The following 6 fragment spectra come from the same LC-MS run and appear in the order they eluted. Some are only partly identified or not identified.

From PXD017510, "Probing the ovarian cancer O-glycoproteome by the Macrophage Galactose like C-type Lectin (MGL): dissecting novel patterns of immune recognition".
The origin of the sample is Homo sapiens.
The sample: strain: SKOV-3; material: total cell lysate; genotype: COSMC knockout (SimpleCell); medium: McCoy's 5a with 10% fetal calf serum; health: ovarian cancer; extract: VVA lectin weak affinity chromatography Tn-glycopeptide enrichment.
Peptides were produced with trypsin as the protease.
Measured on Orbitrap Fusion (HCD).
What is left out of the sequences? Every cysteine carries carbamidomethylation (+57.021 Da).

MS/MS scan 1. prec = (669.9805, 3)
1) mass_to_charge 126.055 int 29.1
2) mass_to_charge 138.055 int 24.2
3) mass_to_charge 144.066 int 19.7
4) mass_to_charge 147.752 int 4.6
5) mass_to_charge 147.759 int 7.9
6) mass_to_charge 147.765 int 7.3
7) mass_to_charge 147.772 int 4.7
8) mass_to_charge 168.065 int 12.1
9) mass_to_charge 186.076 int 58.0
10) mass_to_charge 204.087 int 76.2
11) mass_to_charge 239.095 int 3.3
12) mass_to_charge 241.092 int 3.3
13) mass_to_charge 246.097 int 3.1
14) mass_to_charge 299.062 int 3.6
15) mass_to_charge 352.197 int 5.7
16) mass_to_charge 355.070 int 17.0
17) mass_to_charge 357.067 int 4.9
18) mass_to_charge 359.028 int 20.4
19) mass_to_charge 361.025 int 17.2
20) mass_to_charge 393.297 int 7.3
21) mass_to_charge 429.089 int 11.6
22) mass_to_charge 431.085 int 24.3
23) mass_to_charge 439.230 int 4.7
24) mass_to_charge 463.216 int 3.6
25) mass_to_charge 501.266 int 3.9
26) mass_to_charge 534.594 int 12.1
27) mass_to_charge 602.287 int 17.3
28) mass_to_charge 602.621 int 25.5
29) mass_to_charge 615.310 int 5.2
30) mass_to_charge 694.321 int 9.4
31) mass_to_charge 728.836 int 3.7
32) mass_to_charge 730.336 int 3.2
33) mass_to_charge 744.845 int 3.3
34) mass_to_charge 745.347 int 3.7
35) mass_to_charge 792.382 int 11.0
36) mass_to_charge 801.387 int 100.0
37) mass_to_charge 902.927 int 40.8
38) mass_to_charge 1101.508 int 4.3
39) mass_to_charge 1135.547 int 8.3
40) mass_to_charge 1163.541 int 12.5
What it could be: {"ITHSPQAHDNPQEK, carrying O-linked sugar of composition HexNAc2 (+406.159 Da) at an undetermined site": 0.90}
Fragment annotation:
1) mass_to_charge 126.055 int 29.1 assignment ?
2) mass_to_charge 138.055 int 24.2 assignment ox HexNAc fragment
3) mass_to_charge 144.066 int 19.7 assignment ox HexNAc fragment
4) mass_to_charge 147.752 int 4.6 assignment ?
5) mass_to_charge 147.759 int 7.9 assignment ?
6) mass_to_charge 147.765 int 7.3 assignment ?
7) mass_to_charge 147.772 int 4.7 assignment ?
8) mass_to_charge 168.065 int 12.1 assignment ox HexNAc-2H2O
9) mass_to_charge 186.076 int 58.0 assignment ox HexNAc-H2O
10) mass_to_charge 204.087 int 76.2 assignment ox HexNAc
11) mass_to_charge 239.095 int 3.3 assignment ?
12) mass_to_charge 241.092 int 3.3 assignment ?
13) mass_to_charge 246.097 int 3.1 assignment ?
14) mass_to_charge 299.062 int 3.6 assignment ?
15) mass_to_charge 352.197 int 5.7 assignment b3
16) mass_to_charge 355.070 int 17.0 assignment ?
17) mass_to_charge 357.067 int 4.9 assignment ?
18) mass_to_charge 359.028 int 20.4 assignment ?
19) mass_to_charge 361.025 int 17.2 assignment ?
20) mass_to_charge 393.297 int 7.3 assignment ?
21) mass_to_charge 429.089 int 11.6 assignment ?
22) mass_to_charge 431.085 int 24.3 assignment ?
23) mass_to_charge 439.230 int 4.7 assignment b4
24) mass_to_charge 463.216 int 3.6 assignment y12^3
25) mass_to_charge 501.266 int 3.9 assignment y4
26) mass_to_charge 534.594 int 12.1 assignment Y0^3
27) mass_to_charge 602.287 int 17.3 assignment Y1^3
28) mass_to_charge 602.621 int 25.5 assignment Y1^3 isotope
29) mass_to_charge 615.310 int 5.2 assignment y5
30) mass_to_charge 694.321 int 9.4 assignment y12^2
31) mass_to_charge 728.836 int 3.7 assignment ?
32) mass_to_charge 730.336 int 3.2 assignment y6
33) mass_to_charge 744.845 int 3.3 assignment y13^2
34) mass_to_charge 745.347 int 3.7 assignment y13^2 isotope
35) mass_to_charge 792.382 int 11.0 assignment ?
36) mass_to_charge 801.387 int 100.0 assignment Y0^2
37) mass_to_charge 902.927 int 40.8 assignment Y1^2
38) mass_to_charge 1101.508 int 4.3 assignment b10
39) mass_to_charge 1135.547 int 8.3 assignment ?
40) mass_to_charge 1163.541 int 12.5 assignment y10

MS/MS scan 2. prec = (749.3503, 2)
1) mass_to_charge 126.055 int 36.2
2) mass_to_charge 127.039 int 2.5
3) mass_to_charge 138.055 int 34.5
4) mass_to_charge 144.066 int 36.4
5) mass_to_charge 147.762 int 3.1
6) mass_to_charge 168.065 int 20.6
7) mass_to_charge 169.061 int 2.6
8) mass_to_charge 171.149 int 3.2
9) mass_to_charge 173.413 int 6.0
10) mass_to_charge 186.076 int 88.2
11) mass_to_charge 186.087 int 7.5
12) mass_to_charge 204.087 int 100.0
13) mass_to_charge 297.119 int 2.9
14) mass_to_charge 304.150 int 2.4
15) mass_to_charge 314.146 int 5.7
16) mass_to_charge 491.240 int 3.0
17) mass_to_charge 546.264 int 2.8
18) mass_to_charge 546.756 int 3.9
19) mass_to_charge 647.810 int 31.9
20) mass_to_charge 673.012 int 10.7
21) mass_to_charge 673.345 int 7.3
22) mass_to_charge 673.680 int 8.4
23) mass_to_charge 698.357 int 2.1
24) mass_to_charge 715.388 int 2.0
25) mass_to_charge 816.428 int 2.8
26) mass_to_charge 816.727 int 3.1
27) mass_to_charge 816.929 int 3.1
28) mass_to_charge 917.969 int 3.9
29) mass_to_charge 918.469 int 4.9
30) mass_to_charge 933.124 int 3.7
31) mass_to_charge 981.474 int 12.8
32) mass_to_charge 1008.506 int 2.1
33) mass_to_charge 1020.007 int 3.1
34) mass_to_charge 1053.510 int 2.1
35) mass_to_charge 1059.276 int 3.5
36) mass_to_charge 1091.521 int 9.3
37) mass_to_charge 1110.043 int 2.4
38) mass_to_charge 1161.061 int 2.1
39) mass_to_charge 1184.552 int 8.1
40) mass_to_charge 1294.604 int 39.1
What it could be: no peptide assigned

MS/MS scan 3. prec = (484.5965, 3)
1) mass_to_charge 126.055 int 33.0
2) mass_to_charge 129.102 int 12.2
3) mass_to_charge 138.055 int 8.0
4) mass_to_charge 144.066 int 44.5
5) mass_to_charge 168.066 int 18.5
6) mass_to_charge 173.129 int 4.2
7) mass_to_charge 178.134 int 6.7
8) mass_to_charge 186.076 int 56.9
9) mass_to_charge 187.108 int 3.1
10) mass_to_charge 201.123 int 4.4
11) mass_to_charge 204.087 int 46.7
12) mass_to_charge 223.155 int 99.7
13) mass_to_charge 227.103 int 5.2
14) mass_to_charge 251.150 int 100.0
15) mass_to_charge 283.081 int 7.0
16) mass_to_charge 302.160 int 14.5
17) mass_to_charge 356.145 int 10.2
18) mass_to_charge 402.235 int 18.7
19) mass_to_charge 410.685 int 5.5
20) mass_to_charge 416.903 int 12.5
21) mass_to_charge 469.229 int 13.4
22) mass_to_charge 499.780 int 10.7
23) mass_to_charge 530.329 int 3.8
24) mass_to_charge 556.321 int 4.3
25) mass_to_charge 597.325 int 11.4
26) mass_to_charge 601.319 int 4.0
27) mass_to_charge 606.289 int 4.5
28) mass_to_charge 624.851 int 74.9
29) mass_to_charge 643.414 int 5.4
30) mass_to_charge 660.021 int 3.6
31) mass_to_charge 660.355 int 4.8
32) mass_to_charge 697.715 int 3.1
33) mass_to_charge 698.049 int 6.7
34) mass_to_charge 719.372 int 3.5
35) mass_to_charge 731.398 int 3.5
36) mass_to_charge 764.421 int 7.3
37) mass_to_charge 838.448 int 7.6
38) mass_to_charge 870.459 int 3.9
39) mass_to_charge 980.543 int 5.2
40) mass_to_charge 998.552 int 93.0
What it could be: {"HIPEELKPT(+203.08)GK": 0.90}
Chemical formula: C64H106N16O22
Precursor mass error: +0.6 ppm
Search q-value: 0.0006
Fragment annotation:
1) mass_to_charge 126.055 int 33.0 assignment ?
2) mass_to_charge 129.102 int 12.2 assignment y1-H2O
3) mass_to_charge 138.055 int 8.0 assignment ox HexNAc fragment
4) mass_to_charge 144.066 int 44.5 assignment ox HexNAc fragment
5) mass_to_charge 168.066 int 18.5 assignment ox HexNAc-2H2O
6) mass_to_charge 173.129 int 4.2 assignment ?
7) mass_to_charge 178.134 int 6.7 assignment ?
8) mass_to_charge 186.076 int 56.9 assignment ox HexNAc-H2O
9) mass_to_charge 187.108 int 3.1 assignment y2-NH3
10) mass_to_charge 201.123 int 4.4 assignment ?
11) mass_to_charge 204.087 int 46.7 assignment ox HexNAc
12) mass_to_charge 223.155 int 99.7 assignment a2
13) mass_to_charge 227.103 int 5.2 assignment internal-PE
14) mass_to_charge 251.150 int 100.0 assignment b2
15) mass_to_charge 283.081 int 7.0 assignment ?
16) mass_to_charge 302.160 int 14.5 assignment ?
17) mass_to_charge 356.145 int 10.2 assignment internal-PEE
18) mass_to_charge 402.235 int 18.7 assignment y4
19) mass_to_charge 410.685 int 5.5 assignment ?
20) mass_to_charge 416.903 int 12.5 assignment Y0^3
21) mass_to_charge 469.229 int 13.4 assignment internal-IPEE
22) mass_to_charge 499.780 int 10.7 assignment y9^2
23) mass_to_charge 530.329 int 3.8 assignment y5
24) mass_to_charge 556.321 int 4.3 assignment y10^2
25) mass_to_charge 597.325 int 11.4 assignment internal-PEELK
26) mass_to_charge 601.319 int 4.0 assignment ?
27) mass_to_charge 606.289 int 4.5 assignment b5
28) mass_to_charge 624.851 int 74.9 assignment Y0^2
29) mass_to_charge 643.414 int 5.4 assignment y6
30) mass_to_charge 660.021 int 3.6 assignment ?
31) mass_to_charge 660.355 int 4.8 assignment ?
32) mass_to_charge 697.715 int 3.1 assignment ?
33) mass_to_charge 698.049 int 6.7 assignment ?
34) mass_to_charge 719.372 int 3.5 assignment b6
35) mass_to_charge 731.398 int 3.5 assignment ?
36) mass_to_charge 764.421 int 7.3 assignment ?
37) mass_to_charge 838.448 int 7.6 assignment ?
38) mass_to_charge 870.459 int 3.9 assignment ?
39) mass_to_charge 980.543 int 5.2 assignment y9-H2O
40) mass_to_charge 998.552 int 93.0 assignment y9

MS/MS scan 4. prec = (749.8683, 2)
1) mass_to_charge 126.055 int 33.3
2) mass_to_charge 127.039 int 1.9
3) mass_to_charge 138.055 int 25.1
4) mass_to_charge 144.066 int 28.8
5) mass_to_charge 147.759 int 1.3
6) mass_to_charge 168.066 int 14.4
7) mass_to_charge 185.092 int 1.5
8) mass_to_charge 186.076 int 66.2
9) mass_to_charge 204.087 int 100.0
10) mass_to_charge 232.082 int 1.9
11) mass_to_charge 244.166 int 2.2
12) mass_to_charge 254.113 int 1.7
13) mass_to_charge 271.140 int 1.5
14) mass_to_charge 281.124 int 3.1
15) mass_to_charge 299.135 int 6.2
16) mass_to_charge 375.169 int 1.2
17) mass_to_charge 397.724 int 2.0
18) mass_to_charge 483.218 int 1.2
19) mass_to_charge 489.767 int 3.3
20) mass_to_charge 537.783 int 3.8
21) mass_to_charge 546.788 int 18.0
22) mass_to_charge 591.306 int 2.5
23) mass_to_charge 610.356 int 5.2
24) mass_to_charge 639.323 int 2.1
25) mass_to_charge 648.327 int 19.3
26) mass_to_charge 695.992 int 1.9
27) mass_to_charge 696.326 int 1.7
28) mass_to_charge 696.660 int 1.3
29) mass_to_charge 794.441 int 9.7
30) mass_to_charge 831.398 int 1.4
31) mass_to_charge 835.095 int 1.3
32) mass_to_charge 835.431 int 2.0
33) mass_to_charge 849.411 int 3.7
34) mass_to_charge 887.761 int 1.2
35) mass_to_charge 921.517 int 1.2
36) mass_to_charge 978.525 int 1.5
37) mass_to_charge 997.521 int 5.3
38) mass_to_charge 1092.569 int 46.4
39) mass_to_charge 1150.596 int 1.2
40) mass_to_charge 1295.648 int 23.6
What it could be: not identified

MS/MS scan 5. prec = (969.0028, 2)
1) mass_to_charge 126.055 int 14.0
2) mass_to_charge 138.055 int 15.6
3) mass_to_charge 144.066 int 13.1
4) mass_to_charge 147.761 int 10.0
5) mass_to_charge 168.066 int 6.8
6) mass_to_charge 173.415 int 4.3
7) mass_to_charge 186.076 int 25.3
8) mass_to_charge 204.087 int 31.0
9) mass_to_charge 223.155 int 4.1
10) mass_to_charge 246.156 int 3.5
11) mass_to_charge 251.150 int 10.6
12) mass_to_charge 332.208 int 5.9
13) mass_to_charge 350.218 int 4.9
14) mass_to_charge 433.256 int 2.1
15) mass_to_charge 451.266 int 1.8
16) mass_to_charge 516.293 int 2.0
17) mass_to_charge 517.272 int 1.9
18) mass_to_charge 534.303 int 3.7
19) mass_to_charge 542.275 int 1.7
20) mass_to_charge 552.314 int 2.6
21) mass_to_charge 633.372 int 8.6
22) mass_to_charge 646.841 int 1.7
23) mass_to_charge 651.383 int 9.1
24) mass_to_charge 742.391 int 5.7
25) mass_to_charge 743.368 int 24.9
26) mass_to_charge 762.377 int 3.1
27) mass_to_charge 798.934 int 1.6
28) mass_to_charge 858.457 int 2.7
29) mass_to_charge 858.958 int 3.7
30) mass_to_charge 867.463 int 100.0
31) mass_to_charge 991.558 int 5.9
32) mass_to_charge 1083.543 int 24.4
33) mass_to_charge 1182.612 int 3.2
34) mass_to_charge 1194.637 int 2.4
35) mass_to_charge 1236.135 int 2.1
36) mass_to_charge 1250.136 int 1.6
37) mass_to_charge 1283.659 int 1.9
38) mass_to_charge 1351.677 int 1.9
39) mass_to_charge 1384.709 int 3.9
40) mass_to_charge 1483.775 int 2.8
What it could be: {"HLVTTVPKDPEAAEAR plus O-linked sugar of composition HexNAc1 (+203.079 Da), site not determined": 0.90}
Fragment annotation:
1) mass_to_charge 126.055 int 14.0 assignment ?
2) mass_to_charge 138.055 int 15.6 assignment ox HexNAc fragment
3) mass_to_charge 144.066 int 13.1 assignment ox HexNAc fragment
4) mass_to_charge 147.761 int 10.0 assignment ?
5) mass_to_charge 168.066 int 6.8 assignment ox HexNAc-2H2O
6) mass_to_charge 173.415 int 4.3 assignment ?
7) mass_to_charge 186.076 int 25.3 assignment ox HexNAc-H2O
8) mass_to_charge 204.087 int 31.0 assignment ox HexNAc
9) mass_to_charge 223.155 int 4.1 assignment a2
10) mass_to_charge 246.156 int 3.5 assignment y2
11) mass_to_charge 251.150 int 10.6 assignment b2
12) mass_to_charge 332.208 int 5.9 assignment b3-H2O
13) mass_to_charge 350.218 int 4.9 assignment b3
14) mass_to_charge 433.256 int 2.1 assignment b4-H2O
15) mass_to_charge 451.266 int 1.8 assignment b4
16) mass_to_charge 516.293 int 2.0 assignment ?
17) mass_to_charge 517.272 int 1.9 assignment y5
18) mass_to_charge 534.303 int 3.7 assignment b5-H2O
19) mass_to_charge 542.275 int 1.7 assignment y10^2
20) mass_to_charge 552.314 int 2.6 assignment b5
21) mass_to_charge 633.372 int 8.6 assignment b6-H2O
22) mass_to_charge 646.841 int 1.7 assignment ?
23) mass_to_charge 651.383 int 9.1 assignment b6
24) mass_to_charge 742.391 int 5.7 assignment y14^2
25) mass_to_charge 743.368 int 24.9 assignment y7
26) mass_to_charge 762.377 int 3.1 assignment ?
27) mass_to_charge 798.934 int 1.6 assignment y15^2
28) mass_to_charge 858.457 int 2.7 assignment ?
29) mass_to_charge 858.958 int 3.7 assignment ?
30) mass_to_charge 867.463 int 100.0 assignment Y0^2
31) mass_to_charge 991.558 int 5.9 assignment b9
32) mass_to_charge 1083.543 int 24.4 assignment y10
33) mass_to_charge 1182.612 int 3.2 assignment y11
34) mass_to_charge 1194.637 int 2.4 assignment ?
35) mass_to_charge 1236.135 int 2.1 assignment ?
36) mass_to_charge 1250.136 int 1.6 assignment ?
37) mass_to_charge 1283.659 int 1.9 assignment y12
38) mass_to_charge 1351.677 int 1.9 assignment ?
39) mass_to_charge 1384.709 int 3.9 assignment y13
40) mass_to_charge 1483.775 int 2.8 assignment y14

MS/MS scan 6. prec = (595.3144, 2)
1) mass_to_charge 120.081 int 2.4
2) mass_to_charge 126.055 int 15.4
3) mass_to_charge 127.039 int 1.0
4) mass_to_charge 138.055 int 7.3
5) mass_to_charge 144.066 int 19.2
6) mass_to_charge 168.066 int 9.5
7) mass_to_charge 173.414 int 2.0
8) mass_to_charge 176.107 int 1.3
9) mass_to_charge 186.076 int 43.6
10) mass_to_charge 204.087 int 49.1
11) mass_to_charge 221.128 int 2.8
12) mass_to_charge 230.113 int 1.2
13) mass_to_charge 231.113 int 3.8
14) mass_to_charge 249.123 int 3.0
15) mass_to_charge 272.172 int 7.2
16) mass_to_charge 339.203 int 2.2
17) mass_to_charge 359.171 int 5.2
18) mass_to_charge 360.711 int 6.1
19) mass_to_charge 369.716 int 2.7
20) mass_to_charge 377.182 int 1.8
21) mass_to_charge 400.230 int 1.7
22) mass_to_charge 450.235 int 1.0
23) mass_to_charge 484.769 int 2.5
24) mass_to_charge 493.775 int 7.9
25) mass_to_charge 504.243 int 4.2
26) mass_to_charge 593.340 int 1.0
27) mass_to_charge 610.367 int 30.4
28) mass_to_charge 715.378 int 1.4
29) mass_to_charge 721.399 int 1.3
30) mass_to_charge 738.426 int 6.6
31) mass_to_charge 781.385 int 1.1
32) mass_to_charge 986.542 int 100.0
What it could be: {"FT(+203.08)QPLQPR": 0.90}
Chemical formula: C53H84N14O17
Precursor mass error: +0.3 ppm
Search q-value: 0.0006
Fragment annotation:
1) mass_to_charge 120.081 int 2.4 assignment imm. F
2) mass_to_charge 126.055 int 15.4 assignment ?
3) mass_to_charge 127.039 int 1.0 assignment ?
4) mass_to_charge 138.055 int 7.3 assignment ox HexNAc fragment
5) mass_to_charge 144.066 int 19.2 assignment ox HexNAc fragment
6) mass_to_charge 168.066 int 9.5 assignment ox HexNAc-2H2O
7) mass_to_charge 173.414 int 2.0 assignment ?
8) mass_to_charge 176.107 int 1.3 assignment ?
9) mass_to_charge 186.076 int 43.6 assignment ox HexNAc-H2O
10) mass_to_charge 204.087 int 49.1 assignment ox HexNAc
11) mass_to_charge 221.128 int 2.8 assignment a2
12) mass_to_charge 230.113 int 1.2 assignment internal-TQ
13) mass_to_charge 231.113 int 3.8 assignment b2-H2O
14) mass_to_charge 249.123 int 3.0 assignment b2
15) mass_to_charge 272.172 int 7.2 assignment y2
16) mass_to_charge 339.203 int 2.2 assignment internal-QPL
17) mass_to_charge 359.171 int 5.2 assignment b3-H2O
18) mass_to_charge 360.711 int 6.1 assignment ?
19) mass_to_charge 369.716 int 2.7 assignment y6^2
20) mass_to_charge 377.182 int 1.8 assignment b3
21) mass_to_charge 400.230 int 1.7 assignment y3
22) mass_to_charge 450.235 int 1.0 assignment ?
23) mass_to_charge 484.769 int 2.5 assignment ?
24) mass_to_charge 493.775 int 7.9 assignment Y0^2
25) mass_to_charge 504.243 int 4.2 assignment ?
26) mass_to_charge 593.340 int 1.0 assignment y5-NH3
27) mass_to_charge 610.367 int 30.4 assignment y5
28) mass_to_charge 715.378 int 1.4 assignment b6
29) mass_to_charge 721.399 int 1.3 assignment y6-NH3
30) mass_to_charge 738.426 int 6.6 assignment y6
31) mass_to_charge 781.385 int 1.1 assignment ?
32) mass_to_charge 986.542 int 100.0 assignment Y0